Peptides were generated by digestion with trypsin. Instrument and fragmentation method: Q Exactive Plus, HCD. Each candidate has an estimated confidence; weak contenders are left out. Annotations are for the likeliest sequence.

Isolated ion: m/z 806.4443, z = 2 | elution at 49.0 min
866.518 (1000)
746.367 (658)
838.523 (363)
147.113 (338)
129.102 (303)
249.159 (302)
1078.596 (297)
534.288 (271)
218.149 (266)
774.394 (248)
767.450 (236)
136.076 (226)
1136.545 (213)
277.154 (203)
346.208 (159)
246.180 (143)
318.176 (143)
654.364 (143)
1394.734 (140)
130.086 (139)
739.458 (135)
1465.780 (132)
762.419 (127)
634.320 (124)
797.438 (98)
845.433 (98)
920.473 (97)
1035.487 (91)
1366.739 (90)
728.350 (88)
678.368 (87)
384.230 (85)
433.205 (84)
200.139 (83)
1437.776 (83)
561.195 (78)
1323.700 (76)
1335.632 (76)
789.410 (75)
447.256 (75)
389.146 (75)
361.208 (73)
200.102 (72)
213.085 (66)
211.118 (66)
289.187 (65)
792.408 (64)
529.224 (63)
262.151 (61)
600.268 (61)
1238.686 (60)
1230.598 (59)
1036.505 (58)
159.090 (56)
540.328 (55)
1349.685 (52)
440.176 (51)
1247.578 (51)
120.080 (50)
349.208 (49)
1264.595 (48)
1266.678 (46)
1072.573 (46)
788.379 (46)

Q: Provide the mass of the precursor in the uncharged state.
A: (m/z − 1.00728) × 2 = 1610.874 Da.

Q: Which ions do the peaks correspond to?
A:
| m/z | ion |
|---|---|
| 147.113 | y1 |
| 218.149 | y2 |
| 289.187 | y3 |
| 346.208 | y4 |
| 447.256 | y5 |
| 534.288 | y6 |
| 746.367 | y8 |
| 845.433 | y9 |
| 540.328 | b6 |
| 654.364 | b7 |
| 767.450 | b8 |
| 384.230 | b8++ |
| 866.518 | b9 |
| 1078.596 | b11 |
| 1266.678 | b13 |
| 1323.700 | b14 |
| 1394.734 | b15 |
| 1465.780 | b16 |
| 129.102 | y1-H2O |
| 130.086 | y1-NH3 |
| 200.139 | y2-H2O |
| 728.350 | y8-H2O |
| 1366.739 | y15-H2O |
| 211.118 | b2-NH3 |
| 739.458 | a8 |
| 838.523 | a9 |
| 1238.686 | a13 |
| 1437.776 | a16 |
| 797.438 | prec-H2O++ |
| 200.102 | int GAA |
| 213.085 | int PN(+0.98) |
| 529.224 | int PN(+0.98)STGA |

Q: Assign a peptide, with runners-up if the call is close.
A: ARAAAVNIVPN(+0.98)STGAAK [high, 99%]

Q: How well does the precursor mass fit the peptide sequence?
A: Computed m/z 806.4443, giving 0.0 ppm error.

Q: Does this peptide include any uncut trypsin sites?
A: 1, after R2.

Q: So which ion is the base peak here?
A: m/z 866.518 represents b9, namely the first 9 residues (ARAAAVNIV), charge 1+.